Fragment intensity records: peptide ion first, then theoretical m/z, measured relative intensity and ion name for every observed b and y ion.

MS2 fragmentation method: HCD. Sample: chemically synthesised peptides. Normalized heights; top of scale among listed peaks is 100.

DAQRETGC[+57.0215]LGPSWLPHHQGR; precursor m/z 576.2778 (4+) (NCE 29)
175.119	3	y_1
187.071	10	b_2
232.140	4	y_2
249.133	3	y_4++
317.662	3	y_5++
351.164	3	b_6++
360.199	8	y_3
366.188	24	y_6++
379.675	4	b_7++
405.544	44	y_10+++
422.730	10	y_7++
424.551	8	y_11+++
459.690	12	b_8++
462.246	2	y_12+++
471.231	5	b_4
497.258	14	y_4
515.770	20	y_8++
544.743	5	b_10++
559.286	28	y_9++
600.274	5	b_5
607.812	94	y_10++
634.317	7	y_5
636.323	100	y_11++
663.327	8	y_17+++
692.865	30	y_12++
701.321	11	b_6
706.013	16	y_18+++
731.370	97	y_6
758.343	23	b_7
844.454	15	y_7
918.373	51	b_8
1030.533	4	y_8
1031.458	10	b_9
1088.479	13	b_10

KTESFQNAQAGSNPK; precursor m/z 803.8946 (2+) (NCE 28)
230.150	15	b_2
244.166	100	y_2
358.208	19	y_3
359.193	17	b_3
445.241	9	y_4
446.225	9	b_4
502.262	33	y_5
573.299	37	y_6
581.778	2	b_11++
593.293	19	b_5
689.323	2	y_13++
701.358	28	y_7
721.352	20	b_6
730.842	6	b_14++
739.847	19	y_14++
772.395	35	y_8
835.394	11	b_7
886.438	54	y_9
906.432	17	b_8
1014.496	43	y_10
1034.490	17	b_9
1105.527	15	b_10
1161.565	24	y_11
1162.549	17	b_11
1248.597	35	y_12
1249.581	26	b_12
1363.624	41	b_13
1377.639	26	y_13
1478.687	20	y_14

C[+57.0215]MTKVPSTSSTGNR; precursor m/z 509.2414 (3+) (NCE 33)
175.119	23	y_1
224.119	4	y_4++
292.078	16	b_2
346.183	37	y_3
359.175	5	b_6++
393.126	16	b_3
447.231	49	y_4
453.717	16	y_9++
521.221	9	b_4
534.263	94	y_5
620.289	32	b_5
621.295	100	y_6
717.342	5	b_6
722.343	32	y_7
804.374	9	b_7
809.375	29	y_8
905.422	6	b_8
906.428	53	y_9
1005.496	6	y_10

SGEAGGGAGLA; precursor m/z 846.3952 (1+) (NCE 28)
445.241	11	y_6
459.183	9	b_6
502.262	20	y_7
516.205	13	b_7
573.299	10	y_8
587.242	47	b_8
644.263	36	b_9
757.348	100	b_10

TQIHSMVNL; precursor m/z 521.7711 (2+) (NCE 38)
132.102	64	y_1
230.114	75	b_2
240.632	4	b_4++
246.145	30	y_2
284.148	12	b_5++
343.198	19	b_3
480.257	65	b_4
567.289	100	b_5
698.329	59	b_6
797.397	30	b_7
911.440	7	b_8

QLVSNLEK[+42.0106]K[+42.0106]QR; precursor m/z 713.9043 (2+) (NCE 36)
175.119	18	y_1
242.150	29	b_2
303.178	12	y_2
341.218	23	b_3
473.283	20	y_3
643.389	39	y_4
772.431	46	y_5
784.420	1	b_7
885.515	29	y_6
999.558	26	y_7
1086.590	100	y_8
1185.659	65	y_9
1298.743	5	y_10

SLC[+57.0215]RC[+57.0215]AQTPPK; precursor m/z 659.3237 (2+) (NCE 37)
147.113	9	y_1
201.123	5	b_2
244.166	63	y_2
341.218	100	y_3
361.154	3	b_3
374.665	3	b_6++
438.694	4	b_7++
442.266	6	y_4
489.218	6	b_8++
517.255	7	b_4
677.286	6	b_5
748.323	13	b_6
876.381	26	b_7
977.429	52	b_8
1117.524	3	y_9

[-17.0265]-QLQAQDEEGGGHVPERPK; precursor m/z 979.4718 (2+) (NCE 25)
244.166	5	y_2
353.182	12	b_3
400.267	7	y_3
424.219	9	b_4
552.278	5	b_5
626.362	100	y_5
646.323	16	y_12++
667.305	5	b_6
703.837	5	y_13++
725.430	11	y_6
767.866	4	y_14++
803.384	11	y_15++
857.893	20	b_16++
862.489	4	y_7
906.419	3	b_17++
919.511	3	y_8
976.532	2	y_9
1033.554	11	y_10
1162.596	6	y_11
1233.513	20	b_12
1291.639	9	y_12
1332.582	50	b_13
1406.666	7	y_13
1558.677	3	b_15
1714.778	3	b_16

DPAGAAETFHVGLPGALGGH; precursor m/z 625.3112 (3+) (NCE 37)
156.077	100	y_1
213.087	42	b_2
270.120	41	y_3
284.124	31	b_3
304.661	7	y_7++
341.146	17	b_4
383.204	21	y_4
412.183	13	b_5
454.241	9	y_5
483.220	5	b_6
499.222	2	b_10++
507.778	9	y_11++
511.262	13	y_6
577.267	2	b_12++
581.312	2	y_12++
608.315	83	y_7
631.836	3	y_13++
721.399	5	y_8
731.875	3	y_15++
778.421	27	y_9
795.905	6	y_17++
831.418	4	b_18++
860.378	2	b_9
877.489	13	y_10
1014.548	8	y_11
1161.616	2	y_12

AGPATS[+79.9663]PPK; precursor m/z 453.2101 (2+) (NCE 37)
129.066	10	b_2
147.113	10	y_1
226.119	13	b_3
244.166	19	y_2
341.218	100	y_3
389.181	38	y_7++
417.691	2	y_8++
508.217	4	y_4
609.264	9	y_5
680.302	31	y_6
777.354	2	y_7
834.376	1	y_8